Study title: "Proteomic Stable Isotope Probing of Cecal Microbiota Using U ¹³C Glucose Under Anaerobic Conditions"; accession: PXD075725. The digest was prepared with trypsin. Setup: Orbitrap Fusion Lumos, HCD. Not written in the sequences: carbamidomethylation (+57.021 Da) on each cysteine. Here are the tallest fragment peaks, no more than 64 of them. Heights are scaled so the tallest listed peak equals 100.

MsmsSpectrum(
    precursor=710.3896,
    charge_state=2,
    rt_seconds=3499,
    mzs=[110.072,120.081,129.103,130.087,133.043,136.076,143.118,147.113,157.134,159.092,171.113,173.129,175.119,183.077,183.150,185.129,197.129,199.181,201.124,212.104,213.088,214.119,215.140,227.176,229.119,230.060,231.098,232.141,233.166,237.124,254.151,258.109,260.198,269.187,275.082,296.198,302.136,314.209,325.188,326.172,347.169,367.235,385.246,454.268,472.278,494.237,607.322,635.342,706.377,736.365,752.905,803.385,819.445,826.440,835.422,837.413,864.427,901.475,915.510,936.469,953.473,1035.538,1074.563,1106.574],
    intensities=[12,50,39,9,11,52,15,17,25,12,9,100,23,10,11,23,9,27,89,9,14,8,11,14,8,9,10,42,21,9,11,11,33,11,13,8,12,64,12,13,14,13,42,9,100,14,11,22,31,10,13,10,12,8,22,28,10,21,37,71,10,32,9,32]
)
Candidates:
1. SLLAVTEAYPDLK (prob. 99%)
Formula: C65H106N14O21 | Theoretical neutral mass: 1418.7657 Da | Backbone bonds with an ion: 10 of 12 | Observed mass: 1418.765 Da | Stretches of unproven order: S1-L2, P10-D11
Ions assigned: 472.28 y4, 173.13 a2, 201.12 b2, 936.47 y8, 314.21 b3, 136.08 Imm-Y, 385.25 b4, 129.10 y1-H2O, 260.20 y2, 1035.54 y9, 1106.57 y10, 706.38 y6, 199.18 internal-LL-CO, 157.13 internal-LA-CO, 185.13 internal-LA, 635.34 y5, 835.42 y7, 147.11 y1, 143.12 internal-AV-CO, 227.18 internal-LL, 213.09 internal-PD, 326.17 internal-PDL, 367.24 b4-H2O, 302.14 internal-TEA, 231.10 internal-TE, 130.09 y1-NH3, 454.27 y4-H2O, 171.11 internal-AV, 296.20 b3-H2O, 229.12 internal-DL